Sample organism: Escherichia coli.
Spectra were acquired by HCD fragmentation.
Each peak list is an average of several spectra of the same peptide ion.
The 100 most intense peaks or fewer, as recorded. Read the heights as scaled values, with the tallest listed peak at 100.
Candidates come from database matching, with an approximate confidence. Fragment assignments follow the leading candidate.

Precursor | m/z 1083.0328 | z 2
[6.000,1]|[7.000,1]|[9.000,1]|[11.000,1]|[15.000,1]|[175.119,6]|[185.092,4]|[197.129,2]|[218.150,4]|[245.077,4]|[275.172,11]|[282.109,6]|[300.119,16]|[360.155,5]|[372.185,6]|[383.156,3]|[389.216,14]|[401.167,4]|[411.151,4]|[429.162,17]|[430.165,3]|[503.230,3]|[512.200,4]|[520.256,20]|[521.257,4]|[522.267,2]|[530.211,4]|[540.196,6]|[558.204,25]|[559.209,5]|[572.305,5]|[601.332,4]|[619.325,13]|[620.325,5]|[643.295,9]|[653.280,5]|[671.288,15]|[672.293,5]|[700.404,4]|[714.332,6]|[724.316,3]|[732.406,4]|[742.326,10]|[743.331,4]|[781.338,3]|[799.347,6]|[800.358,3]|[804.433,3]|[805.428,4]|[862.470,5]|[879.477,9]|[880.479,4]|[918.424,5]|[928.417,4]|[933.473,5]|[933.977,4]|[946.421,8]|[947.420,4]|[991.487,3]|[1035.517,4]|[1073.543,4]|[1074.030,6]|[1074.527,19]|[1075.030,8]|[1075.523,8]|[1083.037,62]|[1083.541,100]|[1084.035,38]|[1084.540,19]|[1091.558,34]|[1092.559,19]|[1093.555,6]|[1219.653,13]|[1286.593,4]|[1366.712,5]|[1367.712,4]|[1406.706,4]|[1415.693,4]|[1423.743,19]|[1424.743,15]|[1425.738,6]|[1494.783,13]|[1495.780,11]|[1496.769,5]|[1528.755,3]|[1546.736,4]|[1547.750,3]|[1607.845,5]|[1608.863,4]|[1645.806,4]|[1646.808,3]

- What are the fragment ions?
  218.15 (y2+) | 275.17 (y3+) | 389.22 (y4+) | 520.26 (y5+) | 619.33 (y6+) | 732.41 (y7+) | 879.48 (y8+) | 1091.56 (y10+) | 1219.65 (y11+) | 1366.71 (y12+) | 1423.74 (y13+) | 1494.78 (y14+) | 804.43 (y15++) | 933.47 (y17++) | 185.09 (b2+) | 300.12 (b3+) | 429.16 (b4+) | 558.20 (b5+) | 671.29 (b6+) | 742.33 (b7+) | 799.35 (b8+) | 946.42 (b9+) | 1286.59 (b12+) | 1546.74 (b14+) | 1645.81 (b15+) | 372.19 (y4-NH3+) | 503.23 (y5-NH3+) | 1073.54 (y10-H2O+) | 1406.71 (y13-NH3+) | 282.11 (b3-H2O+) | 411.15 (b4-H2O+) | 540.20 (b5-H2O+) | 653.28 (b6-H2O+) | 724.32 (b7-H2O+) | 781.34 (b8-H2O+) | 401.17 (a4+) | 530.21 (a5+) | 643.30 (a6+) | 714.33 (a7+) | 918.42 (a9+) | 1074.03 (p-H2O++) | 1083.04 (p++) | 245.08 (internal DE) | 360.16 (internal PDF) | 572.31 (internal PDFIV) | 430.17 (b4+ iso1) | 521.26 (y5+ iso1) | 522.27 (y5+ iso2) | 559.21 (b5+ iso1) | 620.33 (y6+ iso1) | 672.29 (b6+ iso1) | 743.33 (b7+ iso1) | 800.36 (b8+ iso1) | 880.48 (y8+ iso1) | 933.98 (y17++ iso1) | 947.42 (b9+ iso1) | 1083.54 (p++ iso1) | 1084.04 (p++ iso2) | 1084.54 (p++ iso3) | 1092.56 (y10+ iso1) | 1093.56 (y10+ iso2) | 1367.71 (y12+ iso1) | 1424.74 (y13+ iso1) | 1425.74 (y13+ iso2) | 1495.78 (y14+ iso1) | 1496.77 (y14+ iso2) | 1547.75 (b14+ iso1) | 1646.81 (b15+ iso1)

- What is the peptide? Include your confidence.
  PSDEELAGFKPDFIVMNGAK
Estimated probability: 0.98

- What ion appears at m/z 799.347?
  m/z 799.347 corresponds to b8+, i.e. the first 8 residues (PSDEELAG), charge 1+.

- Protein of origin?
  Phosphoenolpyruvate carboxykinase (ATP) (pckA, P22259), residues 155 to 174.

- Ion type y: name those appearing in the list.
  y2, y3, y4, y5, y6, y7, y8, y10, y11, y12, y13, y14, y15 and y17.

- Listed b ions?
  b2, b3, b4, b5, b6, b7, b8, b9, b12, b14 and b15.